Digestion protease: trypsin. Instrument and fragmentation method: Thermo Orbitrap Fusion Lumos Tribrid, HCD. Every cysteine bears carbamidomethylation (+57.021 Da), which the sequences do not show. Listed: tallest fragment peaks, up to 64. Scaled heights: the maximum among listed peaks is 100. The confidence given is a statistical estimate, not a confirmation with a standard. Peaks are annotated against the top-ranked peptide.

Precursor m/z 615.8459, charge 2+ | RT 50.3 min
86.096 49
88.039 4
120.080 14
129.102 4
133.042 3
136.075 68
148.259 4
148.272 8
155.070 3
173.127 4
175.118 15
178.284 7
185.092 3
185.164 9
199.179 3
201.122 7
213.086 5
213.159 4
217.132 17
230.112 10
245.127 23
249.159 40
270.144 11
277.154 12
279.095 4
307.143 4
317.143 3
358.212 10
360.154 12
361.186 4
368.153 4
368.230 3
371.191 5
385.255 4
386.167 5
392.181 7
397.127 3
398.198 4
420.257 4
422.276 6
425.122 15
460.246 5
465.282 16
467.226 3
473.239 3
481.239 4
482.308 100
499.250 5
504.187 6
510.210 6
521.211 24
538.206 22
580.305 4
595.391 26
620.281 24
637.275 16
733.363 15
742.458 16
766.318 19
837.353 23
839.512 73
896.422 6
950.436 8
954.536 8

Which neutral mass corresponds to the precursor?
1229.677 Da, where the mass equals 2 times (m/z − 1.00728).

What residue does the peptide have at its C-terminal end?
Arginine, written R.

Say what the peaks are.
y1: 175.118
y3: 385.255
y4: 482.308
y5: 595.391
y6: 742.458
y7: 839.512
y7²⁺: 420.257
y8: 954.536
b2: 277.154
b3: 392.181
y3-NH3: 368.230
y4-NH3: 465.282
a2: 249.159
int DP-CO: 185.092
int DP: 213.086
int PF-CO: 217.132
int PF: 245.127
int YD: 279.095
int PFL: 358.212
int DPF: 360.154
int DPFL: 473.239
Imm-L/I: 86.096
Imm-D: 88.039
Imm-F: 120.080
Imm-Y: 136.075

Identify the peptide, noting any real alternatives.
LYDPFLPPLR (almost certain)